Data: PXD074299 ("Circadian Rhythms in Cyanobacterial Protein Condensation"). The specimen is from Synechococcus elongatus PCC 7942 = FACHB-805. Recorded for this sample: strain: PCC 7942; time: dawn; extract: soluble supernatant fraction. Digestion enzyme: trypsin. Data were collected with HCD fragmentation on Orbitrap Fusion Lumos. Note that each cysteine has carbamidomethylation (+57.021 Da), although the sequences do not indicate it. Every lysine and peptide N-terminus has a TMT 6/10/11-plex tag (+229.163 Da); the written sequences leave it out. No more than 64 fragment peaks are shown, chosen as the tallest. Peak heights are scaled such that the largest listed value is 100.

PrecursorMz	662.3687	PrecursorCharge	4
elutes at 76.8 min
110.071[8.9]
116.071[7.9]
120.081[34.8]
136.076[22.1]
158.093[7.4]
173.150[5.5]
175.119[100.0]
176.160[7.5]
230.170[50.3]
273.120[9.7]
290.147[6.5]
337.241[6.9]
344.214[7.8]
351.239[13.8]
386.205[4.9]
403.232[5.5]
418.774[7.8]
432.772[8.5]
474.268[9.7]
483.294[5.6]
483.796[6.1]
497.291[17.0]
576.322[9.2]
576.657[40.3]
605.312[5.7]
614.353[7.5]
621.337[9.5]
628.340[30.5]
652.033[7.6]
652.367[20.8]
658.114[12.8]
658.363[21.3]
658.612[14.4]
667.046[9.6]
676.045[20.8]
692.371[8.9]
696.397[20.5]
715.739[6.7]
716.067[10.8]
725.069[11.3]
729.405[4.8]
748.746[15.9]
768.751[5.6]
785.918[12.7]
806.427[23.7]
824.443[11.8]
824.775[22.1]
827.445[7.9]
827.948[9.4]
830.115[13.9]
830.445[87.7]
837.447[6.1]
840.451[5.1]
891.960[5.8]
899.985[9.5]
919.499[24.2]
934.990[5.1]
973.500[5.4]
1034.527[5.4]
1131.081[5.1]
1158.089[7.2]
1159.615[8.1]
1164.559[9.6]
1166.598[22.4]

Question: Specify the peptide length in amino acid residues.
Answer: 16 residues.

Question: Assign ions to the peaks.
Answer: 175.119 (y1) | 290.147 (y2) | 403.232 (y3) | 474.268 (y4) | 621.337 (y5) | 692.371 (y6) | 919.499 (y8) | 1034.527 (y9) | 696.397 (y10^2) | 827.445 (y12^2) | 891.960 (y13^2) | 973.500 (y14^2) | 344.214 (b1) | 351.239 (b2^2) | 432.772 (b3^2) | 497.291 (b4^2) | 628.340 (b6^2) | 576.657 (b8^3) | 614.353 (b9^3) | 652.367 (b10^3) | 676.045 (b11^3) | 725.069 (b12^3) | 748.746 (b13^3) | 158.093 (y1-NH3) | 273.120 (y2-NH3) | 386.205 (y3-NH3) | 658.114 (precursor-NH3^4) | 120.081 (immonium F) | 136.076 (immonium Y) | 230.170 (whole tag) | 658.363 (precursor-NH3^4 isotope) | 658.612 (precursor-NH3^4 2nd isotope) | 827.948 (y12^2 isotope)

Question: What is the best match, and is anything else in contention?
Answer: NKYEFDKDLNAFALDR
Match confidence: 99%
Close rivals: none in contention

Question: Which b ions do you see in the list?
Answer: b1, b2, b3, b4, b6, b8, b9, b10, b11, b12 and b13.